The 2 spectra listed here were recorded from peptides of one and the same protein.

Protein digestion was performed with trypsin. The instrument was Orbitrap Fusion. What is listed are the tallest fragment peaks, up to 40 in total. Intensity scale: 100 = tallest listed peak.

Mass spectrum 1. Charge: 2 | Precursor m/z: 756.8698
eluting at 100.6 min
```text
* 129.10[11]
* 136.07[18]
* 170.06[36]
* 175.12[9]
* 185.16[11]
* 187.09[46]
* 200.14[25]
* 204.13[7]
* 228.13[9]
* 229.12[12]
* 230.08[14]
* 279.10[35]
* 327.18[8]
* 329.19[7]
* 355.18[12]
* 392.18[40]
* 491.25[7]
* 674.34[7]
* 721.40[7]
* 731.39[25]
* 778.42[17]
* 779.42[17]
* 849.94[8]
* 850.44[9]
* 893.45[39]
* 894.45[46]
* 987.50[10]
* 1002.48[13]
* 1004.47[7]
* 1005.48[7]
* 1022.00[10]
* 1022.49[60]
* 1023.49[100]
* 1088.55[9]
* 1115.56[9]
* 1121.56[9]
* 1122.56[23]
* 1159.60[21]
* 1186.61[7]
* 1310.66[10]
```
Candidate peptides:
#1 YDLVEDGGFQTIR (near certain)
Fragment ions: y1 at 175.12, y6 at 721.40, y7 at 778.42, y8 at 893.45, y9 at 1022.49, y10 at 1121.56, b2 at 279.10, b3 at 392.18, b4 at 491.25, y9-18 at 1004.47, internal DGG at 230.08, Imm-Y at 136.07, y7 13C at 779.42, y9-18 13C at 1005.48

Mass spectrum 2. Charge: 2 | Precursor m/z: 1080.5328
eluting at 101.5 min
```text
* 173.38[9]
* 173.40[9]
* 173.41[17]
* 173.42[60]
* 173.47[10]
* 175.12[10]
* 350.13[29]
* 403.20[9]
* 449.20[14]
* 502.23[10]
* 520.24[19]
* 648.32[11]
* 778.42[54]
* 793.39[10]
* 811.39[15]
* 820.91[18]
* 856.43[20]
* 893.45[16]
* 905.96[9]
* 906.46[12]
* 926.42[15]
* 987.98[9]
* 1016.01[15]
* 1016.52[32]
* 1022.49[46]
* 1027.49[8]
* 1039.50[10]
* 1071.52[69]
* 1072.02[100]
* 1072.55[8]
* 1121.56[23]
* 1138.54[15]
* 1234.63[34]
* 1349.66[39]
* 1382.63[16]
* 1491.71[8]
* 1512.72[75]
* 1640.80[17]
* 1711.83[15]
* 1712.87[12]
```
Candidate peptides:
#1 EGYVAKYDLVEDGGFQTIR (near certain)
Fragment ions: y1 at 175.12, y7 at 778.42, y8 at 893.45, y9 at 1022.49, y10 at 1121.56, y11 at 1234.63, y12 at 1349.66, y13 at 1512.72, y14 at 1640.80, y14^2 at 820.91, y15 at 1711.83, y15^2 at 856.43, y16^2 at 905.96, y18^2 at 1016.01, b3 at 350.13, b4 at 449.20, b5 at 520.24, b6 at 648.32, b7 at 811.39, b8 at 926.42, b9 at 1039.50, b12 at 1382.63, b5-18 at 502.23, b7-18 at 793.39, precursor-18^2 at 1071.52, precursor-17^2 at 1072.02, y16^2 13C at 906.46, y18^2 13C at 1016.52

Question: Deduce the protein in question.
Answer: Small ribosomal subunit protein uS8 (rpsH, C0CVH3, [Clostridium] asparagiforme).

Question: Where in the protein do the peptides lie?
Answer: EGYVAKYDLVEDGGFQTIR (43-61), YDLVEDGGFQTIR (49-61).

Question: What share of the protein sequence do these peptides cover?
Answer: The covered part amounts to 19 of 133 residues (14%).